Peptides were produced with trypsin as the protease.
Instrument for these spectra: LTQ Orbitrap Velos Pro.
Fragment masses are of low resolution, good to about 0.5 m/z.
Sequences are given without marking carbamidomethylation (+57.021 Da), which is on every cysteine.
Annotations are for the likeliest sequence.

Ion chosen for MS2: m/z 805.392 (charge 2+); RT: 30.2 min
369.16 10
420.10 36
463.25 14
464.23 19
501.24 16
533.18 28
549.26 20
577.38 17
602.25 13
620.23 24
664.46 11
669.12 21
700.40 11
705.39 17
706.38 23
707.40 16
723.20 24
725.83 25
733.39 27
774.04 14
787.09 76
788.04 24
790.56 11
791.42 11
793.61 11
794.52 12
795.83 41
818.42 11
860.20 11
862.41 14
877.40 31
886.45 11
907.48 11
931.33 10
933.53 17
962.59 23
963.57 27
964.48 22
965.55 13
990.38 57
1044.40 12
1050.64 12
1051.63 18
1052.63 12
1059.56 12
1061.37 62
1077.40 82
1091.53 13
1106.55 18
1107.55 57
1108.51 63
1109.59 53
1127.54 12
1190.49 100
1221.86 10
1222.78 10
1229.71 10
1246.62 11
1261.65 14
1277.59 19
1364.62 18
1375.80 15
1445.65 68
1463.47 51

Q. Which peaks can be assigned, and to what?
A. 549.26 y5; 620.23 y6 +A; 733.39 y7 +L; 862.41 y8 +E; 1077.40 y11 +GSA; 1190.49 y12 +I; 1261.65 y13 +A; 533.18 b5; 877.40 b9; 990.38 b10 +L; 1061.37 b11 +A; 1277.59 b13 +ES; 1364.62 b14 +S; 1463.47 b15 +V; 860.20 b9-NH3; 1044.40 b11-NH3; 1445.65 b15-H2O; 420.10 y4 or b4

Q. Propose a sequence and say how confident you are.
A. YANAIGSAELAESSVQ (prob. 0.99)

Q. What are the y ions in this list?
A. y5, y6, y7, y8, y11, y12 and y13.

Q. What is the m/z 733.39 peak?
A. At m/z 733.39: y7, corresponding to the last 7 residues (LAESSVQ), charge 1+.